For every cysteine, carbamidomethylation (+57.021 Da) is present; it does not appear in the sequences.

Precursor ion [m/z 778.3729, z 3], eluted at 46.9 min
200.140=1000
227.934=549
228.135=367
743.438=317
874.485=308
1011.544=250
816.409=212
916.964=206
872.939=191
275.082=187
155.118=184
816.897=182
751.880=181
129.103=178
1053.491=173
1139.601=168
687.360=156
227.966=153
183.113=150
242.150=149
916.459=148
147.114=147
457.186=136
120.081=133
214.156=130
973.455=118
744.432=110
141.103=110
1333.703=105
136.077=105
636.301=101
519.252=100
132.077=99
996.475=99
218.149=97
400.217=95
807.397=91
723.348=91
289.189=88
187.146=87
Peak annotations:
- 120.081: F immonium
- 129.103: y1-H2O
- 147.114: y1
- 200.140: a2
- 214.156: int LQ-CO
- 218.149: y2
- 228.135: b2
- 242.150: int LQ
- 275.082: int NC
- 289.189: y3
- 400.217: y4-NH3
- 687.360: y13++
- 743.438: y8
- 751.880: y14++
- 807.397: y15-H2O++
- 816.409: y15++
- 872.939: y16++
- 874.485: y9
- 916.459: y17++
- 916.964: y17++ isotope
- 996.475: y18++
- 1011.544: y10
- 1053.491: y19++
- 1139.601: y11
Interpretation: NINCSIEESFQHMGGVLQAAK - 99%
Mods: only the fixed ones | Chemical formula: C98H157N29O33S2 | Intensity explained: 68% | Bonds covered: 14 of 20 | Observed mass: 2332.097 Da

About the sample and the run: Species listed for the study: Mus musculus and Heterocephalus glaber. Enzymatic digestion was performed using trypsin. Acquisition details: instrument Orbitrap Exploris 480, fragmentation HCD.